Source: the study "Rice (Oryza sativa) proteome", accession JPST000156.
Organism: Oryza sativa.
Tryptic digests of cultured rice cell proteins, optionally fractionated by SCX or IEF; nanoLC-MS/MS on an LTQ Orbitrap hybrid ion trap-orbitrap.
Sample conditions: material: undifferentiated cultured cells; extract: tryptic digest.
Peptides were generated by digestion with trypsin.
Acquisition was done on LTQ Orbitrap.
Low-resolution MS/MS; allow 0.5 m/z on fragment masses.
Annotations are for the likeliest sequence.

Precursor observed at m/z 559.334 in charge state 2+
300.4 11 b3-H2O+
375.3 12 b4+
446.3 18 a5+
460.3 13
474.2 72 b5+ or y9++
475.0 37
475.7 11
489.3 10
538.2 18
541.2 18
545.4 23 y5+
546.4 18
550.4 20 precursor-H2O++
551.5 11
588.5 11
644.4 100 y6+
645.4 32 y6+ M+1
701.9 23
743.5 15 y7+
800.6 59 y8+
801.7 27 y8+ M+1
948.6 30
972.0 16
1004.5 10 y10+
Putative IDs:
* LGFGVVDAVIK: secure
Formula: C53H88N12O14
Calculated mass: 1116.6543 Da
Intensity explained: 64%
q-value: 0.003
From protein: glycerophosphodiester phosphodiesterase (Os02g0588500, A3A8H9)